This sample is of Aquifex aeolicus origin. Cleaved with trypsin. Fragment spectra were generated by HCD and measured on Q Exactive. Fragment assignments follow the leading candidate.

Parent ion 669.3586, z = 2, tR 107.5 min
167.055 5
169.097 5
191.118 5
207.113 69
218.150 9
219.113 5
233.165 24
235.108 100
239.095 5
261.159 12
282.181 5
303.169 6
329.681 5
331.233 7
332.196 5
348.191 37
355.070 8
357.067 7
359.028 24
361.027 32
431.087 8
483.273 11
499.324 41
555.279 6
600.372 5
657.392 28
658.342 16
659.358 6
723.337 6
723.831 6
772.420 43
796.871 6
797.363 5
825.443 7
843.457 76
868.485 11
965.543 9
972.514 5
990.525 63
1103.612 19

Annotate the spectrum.
218.150 [y_2] | 331.233 [y_3] | 499.324 [y_5] | 600.372 [y_6] | 657.392 [y_7] | 772.420 [y_8] | 843.457 [y_9] | 990.525 [y_10] | 1103.612 [y_11] | 235.108 [b_2] | 348.191 [b_3] | 825.443 [y_9-H2O] | 972.514 [y_10-H2O] | 207.113 [a_2] | 169.097 [int(PA)] | 191.118 [int(FA-CO)] | 219.113 [int(FA)] | 233.165 [int(LF-CO)] | 261.159 [int(LF)] | 282.181 [int(PAL)] | 332.196 [int(LFA)]

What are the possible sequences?
AYLFADGTPALAK (0.99)